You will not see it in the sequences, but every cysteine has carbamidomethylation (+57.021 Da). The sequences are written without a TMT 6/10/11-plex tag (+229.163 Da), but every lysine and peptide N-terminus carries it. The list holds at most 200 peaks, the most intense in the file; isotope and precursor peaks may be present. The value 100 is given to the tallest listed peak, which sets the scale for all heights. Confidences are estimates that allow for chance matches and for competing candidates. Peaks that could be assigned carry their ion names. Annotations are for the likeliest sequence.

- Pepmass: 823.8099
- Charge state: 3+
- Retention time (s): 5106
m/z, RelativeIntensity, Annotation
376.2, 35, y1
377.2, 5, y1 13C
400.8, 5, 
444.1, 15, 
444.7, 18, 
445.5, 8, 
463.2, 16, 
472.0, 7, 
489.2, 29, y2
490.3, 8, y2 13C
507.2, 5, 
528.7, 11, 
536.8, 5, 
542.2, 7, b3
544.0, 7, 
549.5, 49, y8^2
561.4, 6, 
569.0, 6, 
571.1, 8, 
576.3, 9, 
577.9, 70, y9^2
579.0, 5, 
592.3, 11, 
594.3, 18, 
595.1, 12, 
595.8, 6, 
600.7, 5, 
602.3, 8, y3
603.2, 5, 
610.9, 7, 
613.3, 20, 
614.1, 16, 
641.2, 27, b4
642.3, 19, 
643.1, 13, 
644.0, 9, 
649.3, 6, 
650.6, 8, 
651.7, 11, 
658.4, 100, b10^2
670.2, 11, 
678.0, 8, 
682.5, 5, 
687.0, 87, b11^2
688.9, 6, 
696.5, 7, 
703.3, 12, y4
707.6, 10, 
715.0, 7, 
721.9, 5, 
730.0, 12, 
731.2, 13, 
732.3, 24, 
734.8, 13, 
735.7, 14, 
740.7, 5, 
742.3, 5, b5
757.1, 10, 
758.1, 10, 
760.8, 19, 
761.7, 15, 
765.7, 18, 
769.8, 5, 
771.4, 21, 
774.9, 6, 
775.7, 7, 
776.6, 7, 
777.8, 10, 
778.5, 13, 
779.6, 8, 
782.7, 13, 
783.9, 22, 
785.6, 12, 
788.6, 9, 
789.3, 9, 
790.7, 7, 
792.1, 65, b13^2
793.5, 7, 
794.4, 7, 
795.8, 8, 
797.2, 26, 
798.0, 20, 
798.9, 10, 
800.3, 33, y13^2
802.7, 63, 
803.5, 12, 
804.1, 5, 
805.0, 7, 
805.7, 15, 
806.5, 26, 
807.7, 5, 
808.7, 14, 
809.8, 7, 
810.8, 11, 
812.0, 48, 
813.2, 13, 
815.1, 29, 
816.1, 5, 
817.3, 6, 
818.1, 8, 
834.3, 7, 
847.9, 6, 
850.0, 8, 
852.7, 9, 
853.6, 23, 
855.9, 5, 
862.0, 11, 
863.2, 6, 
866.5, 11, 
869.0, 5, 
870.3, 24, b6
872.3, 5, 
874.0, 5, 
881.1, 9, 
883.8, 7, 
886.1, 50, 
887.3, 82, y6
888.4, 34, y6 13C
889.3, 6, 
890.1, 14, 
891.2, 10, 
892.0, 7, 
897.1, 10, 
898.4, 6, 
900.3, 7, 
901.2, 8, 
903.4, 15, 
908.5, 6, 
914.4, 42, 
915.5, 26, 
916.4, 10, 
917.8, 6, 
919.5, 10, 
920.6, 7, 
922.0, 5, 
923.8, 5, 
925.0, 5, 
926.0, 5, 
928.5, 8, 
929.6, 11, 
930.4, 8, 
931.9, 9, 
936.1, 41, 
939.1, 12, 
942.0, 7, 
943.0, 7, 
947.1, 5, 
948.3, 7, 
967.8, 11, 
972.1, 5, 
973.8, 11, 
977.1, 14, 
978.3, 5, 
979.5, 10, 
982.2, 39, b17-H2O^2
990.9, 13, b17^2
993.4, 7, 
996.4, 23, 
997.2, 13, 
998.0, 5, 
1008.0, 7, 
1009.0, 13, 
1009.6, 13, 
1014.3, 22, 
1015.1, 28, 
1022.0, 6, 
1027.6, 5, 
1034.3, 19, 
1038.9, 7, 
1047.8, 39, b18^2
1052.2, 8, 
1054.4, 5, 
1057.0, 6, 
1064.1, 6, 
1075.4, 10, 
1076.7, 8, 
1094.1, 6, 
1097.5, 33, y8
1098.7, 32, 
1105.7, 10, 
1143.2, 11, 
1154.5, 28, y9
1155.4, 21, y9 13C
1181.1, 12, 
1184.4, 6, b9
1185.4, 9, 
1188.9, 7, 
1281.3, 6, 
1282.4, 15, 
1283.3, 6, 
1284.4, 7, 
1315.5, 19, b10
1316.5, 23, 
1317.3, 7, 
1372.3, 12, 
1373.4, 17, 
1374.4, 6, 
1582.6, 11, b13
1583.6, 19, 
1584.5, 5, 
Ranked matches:
  NVVVTQADQMGPLPSTLIK (prob. 0.99)
PTMs: only the fixed ones; Molecular formula: C104[13C]8H191N25[15N]2O32S; Error: +0.0 ppm; Matched intensity: 31%; Cleavages seen: 12 of 18; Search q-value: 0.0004; Observed mass: 2468.408 Da; Order not shown by the fragments: N1-V3, A7-Q9, P12-L13, P14-S15

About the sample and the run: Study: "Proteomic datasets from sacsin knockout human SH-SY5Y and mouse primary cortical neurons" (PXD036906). The sample analysed here came from Mus musculus. The peptides come from proteins digested with trypsin. Tandem mass spectra were obtained by CID. Fragment tolerance: 0.5 m/z.